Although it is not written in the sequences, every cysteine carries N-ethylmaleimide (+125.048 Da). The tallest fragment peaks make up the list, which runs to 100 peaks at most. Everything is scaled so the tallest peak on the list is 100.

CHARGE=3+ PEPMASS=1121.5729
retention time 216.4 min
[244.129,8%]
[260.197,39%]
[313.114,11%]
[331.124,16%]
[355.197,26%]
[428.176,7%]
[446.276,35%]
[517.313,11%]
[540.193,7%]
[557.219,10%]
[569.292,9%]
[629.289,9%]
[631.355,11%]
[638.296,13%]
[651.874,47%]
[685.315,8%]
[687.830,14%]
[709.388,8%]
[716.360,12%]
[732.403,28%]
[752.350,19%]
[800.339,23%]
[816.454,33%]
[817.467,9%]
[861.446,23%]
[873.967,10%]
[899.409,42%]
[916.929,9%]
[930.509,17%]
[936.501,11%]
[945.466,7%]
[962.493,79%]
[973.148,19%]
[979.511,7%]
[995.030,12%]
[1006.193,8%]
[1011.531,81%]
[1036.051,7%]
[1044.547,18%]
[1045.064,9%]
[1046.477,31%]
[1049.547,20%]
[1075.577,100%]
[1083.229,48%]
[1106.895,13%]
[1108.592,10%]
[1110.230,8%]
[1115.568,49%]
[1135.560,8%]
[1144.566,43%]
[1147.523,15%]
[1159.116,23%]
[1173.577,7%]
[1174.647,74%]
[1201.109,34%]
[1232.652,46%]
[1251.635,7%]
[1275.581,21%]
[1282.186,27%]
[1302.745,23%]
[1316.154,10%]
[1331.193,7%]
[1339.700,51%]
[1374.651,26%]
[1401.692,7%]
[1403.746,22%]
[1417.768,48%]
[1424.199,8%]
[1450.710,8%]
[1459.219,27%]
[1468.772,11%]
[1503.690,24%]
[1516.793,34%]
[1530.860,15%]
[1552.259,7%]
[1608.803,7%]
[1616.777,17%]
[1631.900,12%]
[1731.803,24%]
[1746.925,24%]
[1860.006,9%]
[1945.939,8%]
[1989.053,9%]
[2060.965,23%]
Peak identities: int KD at 244.129 | y2 at 260.197 | b3-H2O at 313.114 | b3 at 331.124 | int PEK at 355.197 | b4 at 428.176 | y3 at 446.276 | y4 at 517.313 | b5-NH3 at 540.193 | b5 at 557.219 | int PEKDV at 569.292 | b11-H2O++ at 629.289 | y5 at 631.355 | b11++ at 638.296 | y11++ at 651.874 | b6 at 685.315 | b12++ at 687.830 | y12++ at 709.388 | int PEKDVF at 716.360 | y6 at 732.403 | b13++ at 752.350 | b7 at 800.339 | y14++ at 816.454 | y7 at 861.446 | y15++ at 873.967 | b8 at 899.409 | b16++ at 916.929 | y16++ at 930.509 | y8-NH3 at 945.466 | y8 at 962.493 | y17++ at 995.030 | y26+++ at 1011.531 | y18-NH3++ at 1036.051 | b9 at 1046.477 | y27+++ at 1049.547 | y9 at 1075.577 | y28+++ at 1083.229 | y19++ at 1108.592 | prec-H2O+++ at 1115.568 | b20-H2O++ at 1135.560 | b20++ at 1144.566 | b10 at 1147.523 | y20++ at 1159.116 | y10 at 1174.647 | b21++ at 1201.109 | y21++ at 1232.652 | b22++ at 1251.635 | b11 at 1275.581 | y22++ at 1282.186 | y11 at 1302.745 | b23++ at 1316.154 | y23-NH3++ at 1331.193 | y23++ at 1339.700 | b12 at 1374.651 | y24++ at 1403.746 | y12 at 1417.768 | b26-NH3++ at 1450.710 | b26++ at 1459.219 | b13 at 1503.690 | y26++ at 1516.793 | y13 at 1530.860 | b27++ at 1552.259 | b28++ at 1608.803 | b14 at 1616.777 | y14 at 1631.900 | b15 at 1731.803 | y15 at 1746.925 | y16 at 1860.006 | b17 at 1945.939 | y17 at 1989.053 | b18 at 2060.965
ID: DTNPEKDVFTQVEIDTLDKVITETNAWLK [99%]
Modifications: none | Elemental formula: C149H236N36O52 | Precursor mass error: +1.2 ppm | Explained intensity: 93% | Bonds covered: 28 of 28 | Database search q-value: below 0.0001 | Observed mass: 3361.697 Da | Stretches of unproven order: none

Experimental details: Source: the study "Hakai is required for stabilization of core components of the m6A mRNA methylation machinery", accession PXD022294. The biological material was derived from Drosophila melanogaster. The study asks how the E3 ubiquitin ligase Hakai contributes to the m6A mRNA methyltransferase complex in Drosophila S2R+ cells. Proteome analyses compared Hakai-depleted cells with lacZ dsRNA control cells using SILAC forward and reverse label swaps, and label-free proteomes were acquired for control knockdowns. Conditions of this sample: strain: S2R+; material: cells; genotype: control knockdown (lacZ dsRNA). The sample was digested using trypsin. Precursors were fragmented using HCD; instrument: Q Exactive Plus.